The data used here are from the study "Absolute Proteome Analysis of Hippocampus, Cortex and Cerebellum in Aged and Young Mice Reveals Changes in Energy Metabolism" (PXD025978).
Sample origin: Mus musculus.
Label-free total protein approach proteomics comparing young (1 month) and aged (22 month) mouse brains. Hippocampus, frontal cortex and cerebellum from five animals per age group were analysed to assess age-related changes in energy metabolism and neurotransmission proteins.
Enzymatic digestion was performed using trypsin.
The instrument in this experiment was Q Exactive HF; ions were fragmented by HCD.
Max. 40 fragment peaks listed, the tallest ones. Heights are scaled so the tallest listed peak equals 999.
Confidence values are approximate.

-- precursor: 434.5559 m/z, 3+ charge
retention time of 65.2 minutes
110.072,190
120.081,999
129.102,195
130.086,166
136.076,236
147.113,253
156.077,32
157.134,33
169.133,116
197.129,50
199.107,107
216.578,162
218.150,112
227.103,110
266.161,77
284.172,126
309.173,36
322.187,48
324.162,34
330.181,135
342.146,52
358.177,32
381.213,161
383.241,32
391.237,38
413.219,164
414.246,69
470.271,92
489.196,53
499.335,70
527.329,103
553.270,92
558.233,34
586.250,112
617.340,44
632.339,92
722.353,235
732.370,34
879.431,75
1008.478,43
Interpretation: VPPEFDFSVHK
Conf.: high
PTMs: none
Molecular formula: C62H88N14O17
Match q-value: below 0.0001
Protein's organism: Mus musculus
Order taken from the database: V1-P2
What each peak is: 110.072 is imm H | 120.081 is imm F | 129.102 is y1-H2O | 130.086 is y1-NH3 | 147.113 is y1 | 169.133 is a2 | 197.129 is b2 | 199.107 is internal PE-CO | 227.103 is internal PE | 266.161 is y2-H2O | 284.172 is y2 | 309.173 is y5²⁺ | 358.177 is y6-NH3²⁺ | 383.241 is y3 | 470.271 is y4 | 489.196 is internal PEFD | 553.270 is y9²⁺ | 586.250 is internal PPEFD | 617.340 is y5 | 732.370 is y6 | 879.431 is y7 | 1008.478 is y8